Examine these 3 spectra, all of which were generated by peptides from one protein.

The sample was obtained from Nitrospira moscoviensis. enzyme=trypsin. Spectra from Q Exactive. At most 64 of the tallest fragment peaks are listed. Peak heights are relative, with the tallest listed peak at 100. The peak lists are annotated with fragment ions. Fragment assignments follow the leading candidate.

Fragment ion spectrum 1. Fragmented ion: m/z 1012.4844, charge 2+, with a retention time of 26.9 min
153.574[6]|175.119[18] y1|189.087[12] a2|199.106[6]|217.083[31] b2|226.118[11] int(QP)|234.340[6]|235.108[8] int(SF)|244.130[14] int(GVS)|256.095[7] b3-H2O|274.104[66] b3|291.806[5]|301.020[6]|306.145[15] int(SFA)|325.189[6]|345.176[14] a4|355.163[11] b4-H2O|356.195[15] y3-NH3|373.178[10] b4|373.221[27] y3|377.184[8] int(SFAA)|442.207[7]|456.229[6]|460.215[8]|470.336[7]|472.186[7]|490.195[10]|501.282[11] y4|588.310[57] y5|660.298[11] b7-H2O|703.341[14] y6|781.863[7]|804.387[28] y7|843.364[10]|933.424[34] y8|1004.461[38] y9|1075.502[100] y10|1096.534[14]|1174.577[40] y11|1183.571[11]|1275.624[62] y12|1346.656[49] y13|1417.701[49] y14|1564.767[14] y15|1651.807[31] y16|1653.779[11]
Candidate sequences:
* SEGVSFAATVAAETDSQPTR: very high

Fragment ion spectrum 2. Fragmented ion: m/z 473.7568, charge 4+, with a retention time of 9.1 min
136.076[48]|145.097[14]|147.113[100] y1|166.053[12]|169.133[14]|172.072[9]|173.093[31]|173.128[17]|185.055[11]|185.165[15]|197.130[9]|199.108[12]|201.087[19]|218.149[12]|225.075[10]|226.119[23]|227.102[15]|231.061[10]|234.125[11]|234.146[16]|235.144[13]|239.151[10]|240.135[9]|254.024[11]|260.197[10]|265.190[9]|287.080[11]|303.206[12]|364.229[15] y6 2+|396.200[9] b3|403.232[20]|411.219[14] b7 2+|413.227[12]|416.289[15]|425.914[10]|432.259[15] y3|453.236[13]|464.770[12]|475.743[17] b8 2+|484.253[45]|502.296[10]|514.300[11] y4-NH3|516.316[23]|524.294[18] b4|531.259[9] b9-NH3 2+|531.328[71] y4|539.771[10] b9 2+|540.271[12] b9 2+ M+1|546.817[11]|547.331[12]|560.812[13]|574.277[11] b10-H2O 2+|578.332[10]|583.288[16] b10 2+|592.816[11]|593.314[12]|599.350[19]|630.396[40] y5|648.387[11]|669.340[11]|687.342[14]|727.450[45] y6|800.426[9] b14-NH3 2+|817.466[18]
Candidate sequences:
* [Gln->pyro-Glu]-QQRKPEAEQSPVVREK: very high

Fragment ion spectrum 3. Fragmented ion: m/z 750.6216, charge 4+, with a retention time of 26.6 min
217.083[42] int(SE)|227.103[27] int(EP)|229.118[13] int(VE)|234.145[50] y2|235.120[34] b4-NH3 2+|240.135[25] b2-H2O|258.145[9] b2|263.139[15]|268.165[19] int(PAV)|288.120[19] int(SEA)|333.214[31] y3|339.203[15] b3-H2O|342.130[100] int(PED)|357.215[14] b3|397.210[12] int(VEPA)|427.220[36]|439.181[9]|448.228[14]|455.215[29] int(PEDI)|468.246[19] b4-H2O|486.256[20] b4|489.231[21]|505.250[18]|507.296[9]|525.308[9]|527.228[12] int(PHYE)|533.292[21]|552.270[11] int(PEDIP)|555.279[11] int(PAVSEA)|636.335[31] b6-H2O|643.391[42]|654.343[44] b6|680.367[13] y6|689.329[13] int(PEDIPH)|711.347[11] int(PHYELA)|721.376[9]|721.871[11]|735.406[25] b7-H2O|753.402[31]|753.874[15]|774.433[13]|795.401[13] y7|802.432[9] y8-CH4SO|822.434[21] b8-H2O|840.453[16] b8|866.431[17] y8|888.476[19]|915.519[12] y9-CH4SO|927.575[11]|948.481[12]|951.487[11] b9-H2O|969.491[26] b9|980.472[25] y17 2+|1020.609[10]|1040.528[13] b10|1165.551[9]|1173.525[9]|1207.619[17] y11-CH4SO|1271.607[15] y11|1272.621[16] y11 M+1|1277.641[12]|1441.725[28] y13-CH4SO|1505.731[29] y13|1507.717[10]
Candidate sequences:
* EKVEPAVSEAPEDIPHYELADM[Oxidation]SIVSK: very high

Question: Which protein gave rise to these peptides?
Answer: Putative TonB-dependent receptor (NITMOv2_0554, A0A0K2G7T3).

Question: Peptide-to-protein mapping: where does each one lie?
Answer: QQRKPEAEQSPVVREK (89-104), EKVEPAVSEAPEDIPHYELADMSIVSK (103-129), SEGVSFAATVAAETDSQPTR (135-154).

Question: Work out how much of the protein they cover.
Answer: covered=61; length=796 residues; coverage=8%